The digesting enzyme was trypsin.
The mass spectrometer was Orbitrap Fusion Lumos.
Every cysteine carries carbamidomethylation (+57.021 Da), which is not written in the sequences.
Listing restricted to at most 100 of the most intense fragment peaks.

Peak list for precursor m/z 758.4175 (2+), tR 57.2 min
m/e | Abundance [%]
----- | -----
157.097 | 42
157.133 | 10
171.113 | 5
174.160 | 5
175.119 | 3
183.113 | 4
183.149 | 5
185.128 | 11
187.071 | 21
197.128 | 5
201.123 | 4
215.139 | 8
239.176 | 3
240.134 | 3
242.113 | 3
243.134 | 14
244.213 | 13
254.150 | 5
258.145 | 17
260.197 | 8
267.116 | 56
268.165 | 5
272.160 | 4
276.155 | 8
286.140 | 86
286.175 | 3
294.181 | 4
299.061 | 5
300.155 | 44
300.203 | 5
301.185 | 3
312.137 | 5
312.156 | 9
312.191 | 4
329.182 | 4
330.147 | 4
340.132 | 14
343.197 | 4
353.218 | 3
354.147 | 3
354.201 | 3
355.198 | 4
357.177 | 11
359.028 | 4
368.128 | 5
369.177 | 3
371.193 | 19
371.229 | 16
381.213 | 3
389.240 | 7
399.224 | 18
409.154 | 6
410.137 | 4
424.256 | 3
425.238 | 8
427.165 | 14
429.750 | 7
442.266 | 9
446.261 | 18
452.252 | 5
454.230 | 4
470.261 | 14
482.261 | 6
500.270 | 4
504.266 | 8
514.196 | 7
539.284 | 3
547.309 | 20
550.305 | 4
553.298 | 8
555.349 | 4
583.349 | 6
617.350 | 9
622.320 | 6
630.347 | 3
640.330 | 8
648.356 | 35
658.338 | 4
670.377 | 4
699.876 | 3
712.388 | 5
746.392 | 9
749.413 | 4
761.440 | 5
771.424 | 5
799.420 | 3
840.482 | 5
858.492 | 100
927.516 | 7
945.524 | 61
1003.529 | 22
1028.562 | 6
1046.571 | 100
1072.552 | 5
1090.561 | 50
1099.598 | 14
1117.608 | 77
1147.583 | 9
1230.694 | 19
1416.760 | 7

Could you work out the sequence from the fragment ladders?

Neutral precursor mass: 1514.820 Da, from m/z 758.4175 at charge 2+.

For the y series, read from the C-terminus and start from water plus a proton (19.018):
y2 276.155: +257.137 = a gap, perhaps E + K, or R + T
y3 389.240: +113.085 = L/I
y4 446.261: +57.021 = G
y5 547.309: +101.048 = T
y6 648.356: +101.047 = T
y7 761.440: +113.084 = L/I
y8 858.492: +97.052 = P
y9 945.524: +87.032 = S
y10 1046.571: +101.047 = T
y11 1117.608: +71.037 = A
y12 1230.694: +113.086 = L/I
y 1416.760: +186.066 = a gap, perhaps W, or A + D, or E + G
From the end of the y ladder to the whole peptide (MH+): 99.07 = V

Reading the b ions from the N-terminus, with a proton (1.007) as the start:
b 157.097: +156.090 = a gap, perhaps R, or G + V
b 286.140: +129.043 = E
b 399.224: +113.084 = L/I
b 470.261: +71.037 = A
b 658.338: +188.077 = a gap, perhaps G + M, or S + T

From b 157.097, y 1416.760 and the neutral mass: 57.02 = G

Reading, N- to C-terminus: VGELATSPLTTGL<257.137> (unresolved stretches are given as masses). Each L may be isoleucine.

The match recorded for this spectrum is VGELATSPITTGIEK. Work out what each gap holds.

257.137 Da is EK, whose residues add up to 257.138.
Peptide mass: 1514.819 Da (calculated).

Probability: 99%
Ion assignments: {"276.155": "y_2", "389.240": "y_3", "446.261": "y_4", "547.309": "y_5", "648.356": "y_6", "761.440": "y_7", "858.492": "y_8", "429.750": "y_8++", "945.524": "y_9", "1046.571": "y_10", "1117.608": "y_11", "1230.694": "y_12", "1416.760": "y_14", "157.097": "b_2", "286.140": "b_3", "399.224": "b_4", "470.261": "b_5", "658.338": "b_7", "371.229": "y_3-H2O", "630.347": "y_6-H2O", "840.482": "y_8-H2O", "927.516": "y_9-H2O", "1028.562": "y_10-H2O", "1099.598": "y_11-H2O", "550.305": "y_11-H2O++", "699.876": "y_14-H2O++", "381.213": "b_4-H2O", "452.252": "b_5-H2O", "553.298": "b_6-H2O", "640.330": "b_7-H2O", "258.145": "a_3", "442.266": "a_5", "749.413": "precursor-H2O++", "157.133": "internal LA-CO", "171.113": "internal GI", "185.128": "internal LA", "187.071": "internal GE", "197.128": "internal IT-H2O", "215.139": "internal IT", "243.134": "internal EL", "254.150": "internal TGI-H2O", "268.165": "internal LAT-H2O", "272.160": "internal TGI", "286.175": "internal LAT", "294.181": "internal PIT-H2O", "300.155": "internal GEL", "312.191": "internal PIT", "357.177": "internal ATSP", "371.193": "internal GELA", "583.349": "internal PITTGI"}